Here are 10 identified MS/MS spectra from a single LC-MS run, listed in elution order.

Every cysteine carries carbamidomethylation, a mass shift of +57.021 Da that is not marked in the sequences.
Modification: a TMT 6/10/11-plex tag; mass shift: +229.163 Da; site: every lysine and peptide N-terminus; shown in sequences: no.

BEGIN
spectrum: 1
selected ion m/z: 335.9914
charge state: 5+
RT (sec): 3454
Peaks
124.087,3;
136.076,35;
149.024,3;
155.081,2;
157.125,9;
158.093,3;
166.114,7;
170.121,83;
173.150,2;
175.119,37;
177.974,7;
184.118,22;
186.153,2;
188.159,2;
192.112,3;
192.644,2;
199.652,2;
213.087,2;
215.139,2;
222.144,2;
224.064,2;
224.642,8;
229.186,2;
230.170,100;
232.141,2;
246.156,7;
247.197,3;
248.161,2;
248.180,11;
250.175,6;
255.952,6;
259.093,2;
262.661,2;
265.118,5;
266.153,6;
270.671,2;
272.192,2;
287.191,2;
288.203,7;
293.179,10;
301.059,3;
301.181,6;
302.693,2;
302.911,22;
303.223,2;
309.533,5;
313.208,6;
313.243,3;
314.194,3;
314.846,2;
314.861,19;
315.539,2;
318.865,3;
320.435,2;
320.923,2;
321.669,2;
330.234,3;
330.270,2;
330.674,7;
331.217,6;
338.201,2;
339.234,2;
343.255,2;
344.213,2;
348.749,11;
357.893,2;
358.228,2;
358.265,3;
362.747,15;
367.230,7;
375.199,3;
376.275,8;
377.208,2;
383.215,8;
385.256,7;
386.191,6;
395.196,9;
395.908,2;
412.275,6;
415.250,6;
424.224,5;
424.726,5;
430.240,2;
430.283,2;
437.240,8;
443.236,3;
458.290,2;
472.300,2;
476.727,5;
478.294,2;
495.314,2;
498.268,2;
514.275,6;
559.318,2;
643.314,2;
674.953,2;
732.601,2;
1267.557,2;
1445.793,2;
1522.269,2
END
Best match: HKYEEAERR
Confidence: very high, 99%
Other contenders: none found
Explained peaks: 175.12 -> y1+ +R, 331.22 -> y2+ +R, 166.11 -> y2++, 266.15 -> y4++ +AE, 330.67 -> y5++ +E, 395.20 -> y6++ +E, 476.73 -> y7++ +Y, 437.24 -> y8+++ +K, 367.23 -> b1+ +H, 184.12 -> b1++, 362.75 -> b2++ +K, 158.09 -> y1-NH3+, 313.21 -> y2-H2O+, 314.19 -> y2-NH3+, 443.24 -> y3-NH3+, 514.28 -> y4-NH3+, 643.31 -> y5-NH3+, 321.67 -> y5-H2O++, 386.19 -> y6-H2O++, 339.23 -> a1+, 559.32 -> precursor+++, 136.08 -> immonium Y, 230.17 -> cleaved tag

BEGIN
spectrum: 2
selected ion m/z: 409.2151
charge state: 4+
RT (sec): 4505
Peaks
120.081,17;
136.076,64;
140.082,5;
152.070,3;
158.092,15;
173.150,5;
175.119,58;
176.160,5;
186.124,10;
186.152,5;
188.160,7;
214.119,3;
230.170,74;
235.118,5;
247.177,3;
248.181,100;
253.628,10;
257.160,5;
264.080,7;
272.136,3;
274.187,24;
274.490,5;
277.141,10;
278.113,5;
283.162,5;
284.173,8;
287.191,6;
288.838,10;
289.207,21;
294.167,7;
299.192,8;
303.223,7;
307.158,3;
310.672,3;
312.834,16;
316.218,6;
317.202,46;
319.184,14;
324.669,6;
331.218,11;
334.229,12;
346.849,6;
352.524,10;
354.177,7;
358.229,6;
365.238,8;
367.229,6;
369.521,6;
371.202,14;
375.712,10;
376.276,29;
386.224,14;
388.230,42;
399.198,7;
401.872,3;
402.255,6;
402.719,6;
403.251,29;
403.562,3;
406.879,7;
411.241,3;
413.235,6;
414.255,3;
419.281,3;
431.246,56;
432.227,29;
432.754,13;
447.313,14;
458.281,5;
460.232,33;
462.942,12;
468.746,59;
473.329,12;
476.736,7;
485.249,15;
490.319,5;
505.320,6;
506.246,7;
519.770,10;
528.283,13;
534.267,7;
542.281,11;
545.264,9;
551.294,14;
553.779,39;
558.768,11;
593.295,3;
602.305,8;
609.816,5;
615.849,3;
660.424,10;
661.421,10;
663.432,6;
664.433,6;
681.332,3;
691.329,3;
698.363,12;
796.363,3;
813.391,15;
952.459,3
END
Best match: SNPHRDFYNVR
Confidence: very high, 99%
Other contenders: none found
Explained peaks: 175.12 -> y1+ +R, 274.19 -> y2+ +V, 388.23 -> y3+ +N, 551.29 -> y4+ +Y, 698.36 -> y5+ +F, 813.39 -> y6+ +D, 485.25 -> y7++ +R, 553.78 -> y8++ +H, 369.52 -> y8+++, 602.31 -> y9++ +P, 401.87 -> y9+++, 317.20 -> b1+ +S, 431.25 -> b2+ +N, 274.49 -> b5+++ +PHR, 468.75 -> b6++ +D, 312.83 -> b6+++, 542.28 -> b7++ +F, 158.09 -> y1-NH3+, 257.16 -> y2-NH3+, 371.20 -> y3-NH3+, 534.27 -> y4-NH3+, 681.33 -> y5-NH3+, 796.36 -> y6-NH3+, 952.46 -> y7-NH3+, 476.74 -> y7-NH3++, 545.26 -> y8-NH3++, 593.30 -> y9-H2O++, 413.24 -> b2-H2O+, 324.67 -> b4-NH3++, 402.72 -> b5-NH3++, 460.23 -> b6-NH3++, 289.21 -> a1+, 403.25 -> a2+, 186.12 -> internal-NV-CO, 214.12 -> internal-NV, 235.12 -> internal-PH, 272.14 -> internal-RD, 278.11 -> internal-YN, 294.17 -> internal-HR, 506.25 -> internal-PHRD, 120.08 -> immonium F, 136.08 -> immonium Y, 230.17 -> cleaved tag

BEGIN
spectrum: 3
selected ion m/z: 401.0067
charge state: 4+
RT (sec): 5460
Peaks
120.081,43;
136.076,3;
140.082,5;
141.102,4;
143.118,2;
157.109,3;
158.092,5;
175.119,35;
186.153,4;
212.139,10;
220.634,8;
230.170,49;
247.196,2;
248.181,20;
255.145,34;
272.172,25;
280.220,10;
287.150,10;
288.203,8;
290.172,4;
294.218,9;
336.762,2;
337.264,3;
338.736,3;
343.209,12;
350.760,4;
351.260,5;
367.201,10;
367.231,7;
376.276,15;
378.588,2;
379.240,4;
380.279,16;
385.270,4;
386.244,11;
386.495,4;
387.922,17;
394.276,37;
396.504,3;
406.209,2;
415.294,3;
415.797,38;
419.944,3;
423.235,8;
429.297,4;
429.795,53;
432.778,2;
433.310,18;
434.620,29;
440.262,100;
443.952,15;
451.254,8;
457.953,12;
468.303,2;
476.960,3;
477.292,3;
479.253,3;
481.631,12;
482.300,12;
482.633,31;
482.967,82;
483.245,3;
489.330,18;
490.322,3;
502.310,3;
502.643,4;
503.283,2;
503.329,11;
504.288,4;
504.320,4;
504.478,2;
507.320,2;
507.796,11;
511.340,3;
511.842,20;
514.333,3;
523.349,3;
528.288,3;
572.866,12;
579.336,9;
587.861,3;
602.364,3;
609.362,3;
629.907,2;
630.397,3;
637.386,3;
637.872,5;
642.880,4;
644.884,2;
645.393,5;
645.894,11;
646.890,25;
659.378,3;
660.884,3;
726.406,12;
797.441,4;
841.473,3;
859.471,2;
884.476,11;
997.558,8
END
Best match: KLSAFRPAPR
Confidence: very high, 99%
Other contenders: none found
Explained peaks: 175.12 -> y1+ +R, 272.17 -> y2+ +P, 343.21 -> y3+ +A, 440.26 -> y4+ +P, 220.63 -> y4++, 451.25 -> y8++, 507.80 -> y9++ +L, 294.22 -> b1++ +K, 350.76 -> b2++ +L, 394.28 -> b3++ +S, 429.80 -> b4++ +A, 503.33 -> b5++ +F, 387.92 -> b6+++ +R, 629.91 -> b7++ +P, 443.95 -> b8+++ +A, 157.11 -> y1-H2O+, 158.09 -> y1-NH3+, 255.15 -> y2-NH3+, 423.24 -> y4-NH3+, 579.34 -> y5-NH3+, 290.17 -> y5-NH3++, 726.41 -> y6-NH3+, 797.44 -> y7-NH3+, 884.48 -> y8-NH3+, 997.56 -> y9-NH3+, 385.27 -> b3-H2O++, 572.87 -> b6-NH3++, 396.50 -> precursor-H2O++++, 120.08 -> immonium F, 230.17 -> cleaved tag

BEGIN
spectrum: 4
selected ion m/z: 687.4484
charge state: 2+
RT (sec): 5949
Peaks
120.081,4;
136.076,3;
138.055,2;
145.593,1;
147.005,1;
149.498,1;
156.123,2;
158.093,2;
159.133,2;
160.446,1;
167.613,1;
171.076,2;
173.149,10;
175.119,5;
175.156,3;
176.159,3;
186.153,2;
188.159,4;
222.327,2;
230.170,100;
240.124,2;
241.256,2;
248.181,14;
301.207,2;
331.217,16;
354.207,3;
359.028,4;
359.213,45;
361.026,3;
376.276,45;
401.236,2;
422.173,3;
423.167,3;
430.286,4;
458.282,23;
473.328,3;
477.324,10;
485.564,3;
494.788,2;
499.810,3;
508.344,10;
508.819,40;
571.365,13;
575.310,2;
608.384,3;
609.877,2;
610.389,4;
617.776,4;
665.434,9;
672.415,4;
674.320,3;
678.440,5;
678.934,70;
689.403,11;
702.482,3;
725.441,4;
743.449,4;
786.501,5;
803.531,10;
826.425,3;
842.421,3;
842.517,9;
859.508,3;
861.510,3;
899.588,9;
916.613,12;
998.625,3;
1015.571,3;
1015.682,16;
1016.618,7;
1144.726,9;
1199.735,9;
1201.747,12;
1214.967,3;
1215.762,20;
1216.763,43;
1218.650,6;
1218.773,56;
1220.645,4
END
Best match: EVITAVRK
Confidence: very high, 99%
Other contenders: none found
Explained peaks: 376.28 -> y1+ +K, 702.48 -> y4+ +AVR, 803.53 -> y5+ +T, 916.61 -> y6+ +I, 1015.68 -> y7+ +V, 508.34 -> y7++, 359.21 -> b1+ +E, 458.28 -> b2+ +V, 571.37 -> b3+ +I, 672.42 -> b4+ +T, 743.45 -> b5+ +A, 842.52 -> b6+ +V, 998.63 -> b7+ +R, 499.81 -> b7++, 786.50 -> y5-NH3+, 899.59 -> y6-NH3+, 725.44 -> b5-H2O+, 331.22 -> a1+, 430.29 -> a2+, 678.44 -> precursor-H2O++, 678.93 -> precursor-NH3++, 230.17 -> cleaved tag

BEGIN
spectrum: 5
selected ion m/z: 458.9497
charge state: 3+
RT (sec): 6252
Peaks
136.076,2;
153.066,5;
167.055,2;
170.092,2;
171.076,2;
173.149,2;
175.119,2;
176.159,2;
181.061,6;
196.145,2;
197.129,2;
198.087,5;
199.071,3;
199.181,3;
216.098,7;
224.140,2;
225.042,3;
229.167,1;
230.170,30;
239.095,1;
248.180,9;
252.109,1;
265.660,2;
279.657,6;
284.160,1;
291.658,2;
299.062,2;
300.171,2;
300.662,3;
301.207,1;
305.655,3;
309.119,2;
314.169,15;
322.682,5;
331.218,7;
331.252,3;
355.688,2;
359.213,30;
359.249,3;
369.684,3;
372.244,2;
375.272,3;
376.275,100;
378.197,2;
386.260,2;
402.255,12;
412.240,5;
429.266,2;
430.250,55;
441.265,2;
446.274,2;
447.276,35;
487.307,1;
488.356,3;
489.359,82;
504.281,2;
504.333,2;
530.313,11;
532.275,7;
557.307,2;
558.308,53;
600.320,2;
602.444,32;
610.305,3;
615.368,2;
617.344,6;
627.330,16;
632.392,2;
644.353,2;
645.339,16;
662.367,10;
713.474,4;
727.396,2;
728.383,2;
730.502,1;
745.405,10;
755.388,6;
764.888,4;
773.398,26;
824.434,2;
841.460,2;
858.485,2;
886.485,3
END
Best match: EAQSQLIK
Confidence: very high, 99%
Other contenders: none found
Explained peaks: 376.28 -> y1+ +K, 489.36 -> y2+ +I, 602.44 -> y3+ +L, 730.50 -> y4+ +Q, 359.21 -> b1+ +E, 430.25 -> b2+ +A, 558.31 -> b3+ +Q, 645.34 -> b4+ +S, 773.40 -> b5+ +Q, 886.49 -> b6+ +L, 359.25 -> y1-NH3+, 713.47 -> y4-NH3+, 412.24 -> b2-H2O+, 627.33 -> b4-H2O+, 755.39 -> b5-H2O+, 331.22 -> a1+, 402.26 -> a2+, 530.31 -> a3+, 617.34 -> a4+, 745.41 -> a5+, 858.49 -> a6+, 198.09 -> internal-QS-H2O, 216.10 -> internal-QS, 230.17 -> cleaved tag

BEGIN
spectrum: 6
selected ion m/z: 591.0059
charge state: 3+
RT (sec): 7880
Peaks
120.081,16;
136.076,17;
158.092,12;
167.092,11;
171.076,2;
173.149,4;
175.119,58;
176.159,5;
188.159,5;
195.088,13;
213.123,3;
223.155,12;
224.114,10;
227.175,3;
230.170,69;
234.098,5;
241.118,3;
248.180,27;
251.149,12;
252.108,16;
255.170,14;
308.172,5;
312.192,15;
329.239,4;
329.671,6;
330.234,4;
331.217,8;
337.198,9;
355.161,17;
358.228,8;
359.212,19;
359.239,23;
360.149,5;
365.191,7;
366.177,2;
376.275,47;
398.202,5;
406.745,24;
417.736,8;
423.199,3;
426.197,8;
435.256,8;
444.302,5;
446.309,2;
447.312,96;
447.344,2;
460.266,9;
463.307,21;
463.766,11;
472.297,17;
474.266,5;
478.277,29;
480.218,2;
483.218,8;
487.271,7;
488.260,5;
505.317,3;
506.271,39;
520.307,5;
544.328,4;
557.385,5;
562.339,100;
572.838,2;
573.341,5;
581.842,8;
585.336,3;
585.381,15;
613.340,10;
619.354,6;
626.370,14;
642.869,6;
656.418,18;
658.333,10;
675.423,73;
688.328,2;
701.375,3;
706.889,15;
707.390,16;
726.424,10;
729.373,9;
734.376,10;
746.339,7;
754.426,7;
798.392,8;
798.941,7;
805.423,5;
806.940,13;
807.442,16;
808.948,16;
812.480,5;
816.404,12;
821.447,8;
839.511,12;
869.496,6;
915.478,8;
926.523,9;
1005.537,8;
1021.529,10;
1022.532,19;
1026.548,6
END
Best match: QENGASVILRDIAR
Confidence: very high, 99%
Other contenders: none found
Explained peaks: 175.12 -> y1+ +R, 359.24 -> y3+ +IA, 474.27 -> y4+ +D, 642.87 -> y12++, 707.39 -> y13++ +E, 358.23 -> b1+ +Q, 487.27 -> b2+ +E, 658.33 -> b4+ +NG, 729.37 -> b5+ +A, 816.40 -> b6+ +S, 915.48 -> b7+ +V, 706.89 -> b11++, 798.94 -> b13++ +IA, 158.09 -> y1-NH3+, 613.34 -> y5-NH3+, 726.42 -> y6-NH3+, 839.51 -> y7-NH3+, 798.39 -> b6-H2O+, 754.43 -> b12-H2O++, 330.23 -> a1+, 701.38 -> a5+, 585.34 -> precursor-NH3+++, 230.17 -> cleaved tag

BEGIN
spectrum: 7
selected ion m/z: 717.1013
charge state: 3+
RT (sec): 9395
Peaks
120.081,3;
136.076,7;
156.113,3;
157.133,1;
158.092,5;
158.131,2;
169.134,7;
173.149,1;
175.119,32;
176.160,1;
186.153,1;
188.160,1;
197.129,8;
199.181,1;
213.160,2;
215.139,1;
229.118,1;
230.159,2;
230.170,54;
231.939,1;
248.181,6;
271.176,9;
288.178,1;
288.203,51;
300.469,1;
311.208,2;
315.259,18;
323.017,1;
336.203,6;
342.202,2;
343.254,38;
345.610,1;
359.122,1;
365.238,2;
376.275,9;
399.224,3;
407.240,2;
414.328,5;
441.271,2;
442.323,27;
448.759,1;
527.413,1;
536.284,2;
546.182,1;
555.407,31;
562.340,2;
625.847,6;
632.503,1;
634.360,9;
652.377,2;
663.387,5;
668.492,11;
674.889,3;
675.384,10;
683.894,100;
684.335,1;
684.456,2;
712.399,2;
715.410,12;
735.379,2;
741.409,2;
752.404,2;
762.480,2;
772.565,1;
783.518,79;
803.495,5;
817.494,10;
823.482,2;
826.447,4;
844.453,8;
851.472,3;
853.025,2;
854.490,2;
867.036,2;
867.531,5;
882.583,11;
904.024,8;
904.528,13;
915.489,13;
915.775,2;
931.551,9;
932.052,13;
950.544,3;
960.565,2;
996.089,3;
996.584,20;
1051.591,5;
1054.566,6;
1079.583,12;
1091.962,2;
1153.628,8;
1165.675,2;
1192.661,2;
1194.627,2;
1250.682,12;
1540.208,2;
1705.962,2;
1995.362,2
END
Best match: IVLLDVPVRAEAQVELR
Confidence: very high, 99%
Other contenders: none found
Explained peaks: 175.12 -> y1+ +R, 288.20 -> y2+ +L, 715.41 -> y6+, 844.45 -> y7+ +E, 915.49 -> y8+ +A, 634.36 -> y11++ +PVR, 683.89 -> y12++ +V, 741.41 -> y13++ +D, 854.49 -> y15++ +LL, 904.02 -> y16++ +V, 343.25 -> b1+ +I, 442.32 -> b2+ +V, 555.41 -> b3+ +L, 668.49 -> b4+ +L, 783.52 -> b5+ +D, 882.58 -> b6+ +V, 817.49 -> b13++, 867.04 -> b14++ +V, 931.55 -> b15++ +E, 158.09 -> y1-NH3+, 271.18 -> y2-NH3+, 826.45 -> y7-H2O+, 1054.57 -> y9-NH3+, 1153.63 -> y10-NH3+, 1250.68 -> y11-NH3+, 625.85 -> y11-NH3++, 674.89 -> y12-H2O++, 675.38 -> y12-NH3++, 315.26 -> a1+, 414.33 -> a2+, 527.41 -> a3+, 169.13 -> internal-VP-CO, 197.13 -> internal-VP, 213.16 -> internal-VL, 229.12 -> internal-LD, 342.20 -> internal-LLD, 441.27 -> internal-VLLD, 230.17 -> cleaved tag, 904.53 -> y16++ iso1, 932.05 -> b15++ iso1

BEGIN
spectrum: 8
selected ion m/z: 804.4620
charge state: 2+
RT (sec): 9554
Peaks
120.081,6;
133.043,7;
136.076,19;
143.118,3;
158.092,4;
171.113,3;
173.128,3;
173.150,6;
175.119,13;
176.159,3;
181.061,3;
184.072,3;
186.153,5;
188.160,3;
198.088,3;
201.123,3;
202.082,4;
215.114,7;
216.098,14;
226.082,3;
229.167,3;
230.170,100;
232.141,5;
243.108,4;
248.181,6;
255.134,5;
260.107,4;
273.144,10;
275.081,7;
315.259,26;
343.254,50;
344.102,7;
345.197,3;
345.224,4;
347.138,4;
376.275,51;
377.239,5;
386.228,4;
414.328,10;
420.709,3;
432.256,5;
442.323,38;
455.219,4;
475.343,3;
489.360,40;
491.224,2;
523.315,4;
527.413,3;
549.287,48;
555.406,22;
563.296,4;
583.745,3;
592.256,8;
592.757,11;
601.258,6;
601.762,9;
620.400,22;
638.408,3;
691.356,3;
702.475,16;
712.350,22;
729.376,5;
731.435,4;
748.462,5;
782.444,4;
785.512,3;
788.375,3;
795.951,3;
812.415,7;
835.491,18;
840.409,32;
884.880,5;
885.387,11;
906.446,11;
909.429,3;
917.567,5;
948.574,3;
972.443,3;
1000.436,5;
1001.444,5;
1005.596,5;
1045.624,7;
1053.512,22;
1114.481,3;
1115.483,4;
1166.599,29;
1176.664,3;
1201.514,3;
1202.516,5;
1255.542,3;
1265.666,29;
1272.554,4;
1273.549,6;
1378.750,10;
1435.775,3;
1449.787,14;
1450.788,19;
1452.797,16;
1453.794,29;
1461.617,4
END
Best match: LVIFTNQMSIGR
Confidence: very high, 99%
Other contenders: none found
Explained peaks: 175.12 -> y1+ +R, 232.14 -> y2+ +G, 345.22 -> y3+ +I, 432.26 -> y4+ +S, 563.30 -> y5+ +M, 691.36 -> y6+ +Q, 906.45 -> y8+ +TN, 1053.51 -> y9+ +F, 1166.60 -> y10+ +I, 1265.67 -> y11+ +V, 343.25 -> b1+ +L, 442.32 -> b2+ +V, 555.41 -> b3+ +I, 702.48 -> b4+ +F, 917.57 -> b6+ +TN, 1045.62 -> b7+ +Q, 1176.66 -> b8+ +M, 158.09 -> y1-NH3+, 215.11 -> y2-NH3+, 788.38 -> y7-NH3+, 785.51 -> b5-H2O+, 315.26 -> a1+, 414.33 -> a2+, 527.41 -> a3+, 795.95 -> precursor-NH3++, 347.14 -> internal-QMS, 491.22 -> internal-FTNQ, 120.08 -> immonium F, 230.17 -> cleaved tag

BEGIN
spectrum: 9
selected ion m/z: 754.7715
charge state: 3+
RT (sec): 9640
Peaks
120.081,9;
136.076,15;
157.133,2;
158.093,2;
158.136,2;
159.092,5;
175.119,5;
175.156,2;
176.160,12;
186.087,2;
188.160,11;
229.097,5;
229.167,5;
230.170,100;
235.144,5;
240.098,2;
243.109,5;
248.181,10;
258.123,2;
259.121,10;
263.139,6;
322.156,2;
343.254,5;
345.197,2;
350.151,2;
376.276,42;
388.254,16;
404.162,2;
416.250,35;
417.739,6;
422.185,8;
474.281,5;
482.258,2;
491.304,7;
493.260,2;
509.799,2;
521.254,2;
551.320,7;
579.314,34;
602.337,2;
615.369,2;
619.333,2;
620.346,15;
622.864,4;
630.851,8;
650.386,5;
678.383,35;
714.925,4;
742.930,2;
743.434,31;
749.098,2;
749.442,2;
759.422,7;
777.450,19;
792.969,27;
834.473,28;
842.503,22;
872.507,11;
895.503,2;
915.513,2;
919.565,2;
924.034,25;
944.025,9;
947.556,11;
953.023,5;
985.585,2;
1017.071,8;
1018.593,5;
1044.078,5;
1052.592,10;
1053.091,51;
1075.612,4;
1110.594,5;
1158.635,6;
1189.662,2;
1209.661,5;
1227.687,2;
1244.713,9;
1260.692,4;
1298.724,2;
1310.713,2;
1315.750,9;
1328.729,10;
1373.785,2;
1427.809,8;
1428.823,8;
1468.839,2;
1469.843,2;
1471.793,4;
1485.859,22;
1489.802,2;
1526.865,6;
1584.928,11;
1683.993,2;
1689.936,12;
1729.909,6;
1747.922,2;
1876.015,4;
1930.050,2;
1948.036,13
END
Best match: WYVVGLAGNAILREDK
Confidence: very high, 99%
Other contenders: none found
Explained peaks: 376.28 -> y1+ +K, 491.30 -> y2+ +D, 620.35 -> y3+ +E, 1244.71 -> y9+, 622.86 -> y9++, 1315.75 -> y10+ +A, 714.93 -> y11++ +L, 1485.86 -> y12+ +G, 743.43 -> y12++, 1584.93 -> y13+ +V, 792.97 -> y13++, 1683.99 -> y14+ +V, 842.50 -> y14++, 924.03 -> y15++ +Y, 416.25 -> b1+ +W, 579.31 -> b2+ +Y, 678.38 -> b3+ +V, 777.45 -> b4+ +V, 834.47 -> b5+ +G, 947.56 -> b6+ +L, 1018.59 -> b7+ +A, 1075.61 -> b8+ +G, 1189.66 -> b9+ +N, 1260.69 -> b10+ +A, 1373.79 -> b11+ +I, 944.03 -> b15++, 474.28 -> y2-NH3+, 602.34 -> y3-H2O+, 759.42 -> y4-NH3+, 872.51 -> y5-NH3+, 985.59 -> y6-NH3+, 1227.69 -> y9-NH3+, 1298.72 -> y10-NH3+, 915.51 -> y15-NH3++, 1469.84 -> b12-NH3+, 388.25 -> a1+, 551.32 -> a2+, 650.39 -> a3+, 919.57 -> a6+, 749.10 -> precursor-NH3+++, 158.09 -> internal-NA-CO, 186.09 -> internal-NA, 235.14 -> internal-YV-CO, 243.11 -> internal-AGN, 263.14 -> internal-YV, 136.08 -> immonium Y, 159.09 -> immonium W, 230.17 -> cleaved tag

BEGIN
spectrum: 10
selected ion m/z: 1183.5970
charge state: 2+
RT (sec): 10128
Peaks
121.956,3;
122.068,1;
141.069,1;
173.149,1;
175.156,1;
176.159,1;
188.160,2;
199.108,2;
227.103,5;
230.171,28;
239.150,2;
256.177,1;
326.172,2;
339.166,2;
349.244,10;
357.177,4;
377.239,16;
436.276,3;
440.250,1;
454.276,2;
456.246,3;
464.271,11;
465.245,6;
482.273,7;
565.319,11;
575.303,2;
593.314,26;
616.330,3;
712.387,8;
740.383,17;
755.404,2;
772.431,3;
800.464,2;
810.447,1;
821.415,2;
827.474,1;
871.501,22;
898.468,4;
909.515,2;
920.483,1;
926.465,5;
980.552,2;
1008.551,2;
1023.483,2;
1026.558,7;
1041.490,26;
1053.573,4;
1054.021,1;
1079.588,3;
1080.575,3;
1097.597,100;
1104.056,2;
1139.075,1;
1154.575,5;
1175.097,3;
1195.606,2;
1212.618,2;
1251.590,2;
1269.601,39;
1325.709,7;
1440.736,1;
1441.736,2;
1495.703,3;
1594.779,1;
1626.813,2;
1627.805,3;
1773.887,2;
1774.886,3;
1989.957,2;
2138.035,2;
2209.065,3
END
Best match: FSEFWDLDPEVRPTSAVAA
Confidence: very high, 99%
Other contenders: none found
Explained peaks: 616.33 -> y7+, 772.43 -> y8+ +R, 871.50 -> y9+ +V, 1097.60 -> y11+ +PE, 1212.62 -> y12+ +D, 1325.71 -> y13+ +L, 1440.74 -> y14+ +D, 1626.81 -> y15+ +W, 1773.89 -> y16+ +F, 1989.96 -> y18+ +SE, 377.24 -> b1+ +F, 464.27 -> b2+ +S, 593.31 -> b3+ +E, 740.38 -> b4+ +F, 926.47 -> b5+ +W, 1041.49 -> b6+ +D, 1154.58 -> b7+ +L, 1269.60 -> b8+ +D, 1495.70 -> b10+ +PE, 1594.78 -> b11+ +V, 1054.02 -> b16++, 1139.08 -> b18++ +VA, 755.40 -> y8-NH3+, 1079.59 -> y11-H2O+, 1080.58 -> y11-NH3+, 1195.61 -> y12-NH3+, 575.30 -> b3-H2O+, 1023.48 -> b6-H2O+, 1251.59 -> b8-H2O+, 349.24 -> a1+, 436.28 -> a2+, 565.32 -> a3+, 712.39 -> a4+, 898.47 -> a5+, 199.11 -> internal-PT, 227.10 -> internal-PE, 256.18 -> internal-VR, 326.17 -> internal-LDP, 357.18 -> internal-PTSA, 454.28 -> internal-VRPT, 456.25 -> internal-PTSAV, 482.27 -> internal-PEVR, 230.17 -> cleaved tag, 1441.74 -> y14+ iso1, 1627.81 -> y15+ iso1, 1774.89 -> y16+ iso1

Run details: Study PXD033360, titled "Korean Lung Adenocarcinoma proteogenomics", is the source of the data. The sample was prepared from Homo sapiens. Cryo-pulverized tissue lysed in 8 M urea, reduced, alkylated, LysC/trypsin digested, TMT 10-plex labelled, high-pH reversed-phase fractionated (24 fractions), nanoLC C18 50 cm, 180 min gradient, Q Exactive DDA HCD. Sample conditions: material: lung tissue; clinical group: never-smoker lung adenocarcinoma without EGFR or ALK alteration; extract: tryptic peptides, high-pH reversed-phase fraction, global proteome; fraction: 10. Peptides were generated by digestion with trypsin. Fragmentation was carried out by HCD, with Q Exactive as the instrument.